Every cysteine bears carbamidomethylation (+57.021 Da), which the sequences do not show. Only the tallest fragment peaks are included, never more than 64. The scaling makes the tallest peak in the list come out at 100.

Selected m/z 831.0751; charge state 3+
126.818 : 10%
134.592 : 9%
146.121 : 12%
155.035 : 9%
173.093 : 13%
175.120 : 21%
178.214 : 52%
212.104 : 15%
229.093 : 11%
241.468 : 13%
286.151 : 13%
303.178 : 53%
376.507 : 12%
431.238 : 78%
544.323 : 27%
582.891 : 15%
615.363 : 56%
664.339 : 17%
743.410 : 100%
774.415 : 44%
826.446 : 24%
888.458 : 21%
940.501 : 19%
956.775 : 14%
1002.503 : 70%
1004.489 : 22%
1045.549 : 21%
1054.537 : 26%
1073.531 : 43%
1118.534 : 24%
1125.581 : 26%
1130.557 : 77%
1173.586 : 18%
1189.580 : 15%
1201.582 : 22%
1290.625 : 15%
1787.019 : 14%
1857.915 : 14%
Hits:
- LREFIDNGGAGATANNM(ox)QALQQR - 95%
Mods: oxidation on M17 | Elemental formula: C102H167N35O36S | Theoretical neutral mass: 2490.2034 Da | Matched intensity: 77% | Bond coverage: 15 of 22 | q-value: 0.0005 | Measured neutral mass: 2490.203 Da
Annotation:
175.120	y1
303.178	y2
431.238	y3
544.323	y4
615.363	y5
743.410	y6
1004.489	y8
1118.534	y9
1189.580	y10
1290.625	y11
774.415	b6
888.458	b7
1002.503	b9
1073.531	b10
1130.557	b11
1201.582	b12
286.151	y2-NH3
940.501	y8-CH4SO
1054.537	y9-CH4SO
1125.581	y10-CH4SO
1045.549	a10
173.093	int AT
229.093	int NN

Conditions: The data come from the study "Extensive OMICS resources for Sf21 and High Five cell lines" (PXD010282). Organisms in this study: Spodoptera frugiperda and Trichoplusia ni. Recorded for this sample: strain: High Five; material: cells; extract: tryptic peptides, high pH reversed-phase prefractionated; method: MaxQuant Andromeda peak list, HCD FTMS. Enzyme used for proteolysis: trypsin. Charge deconvolution was applied to those fragments whose charge was readable.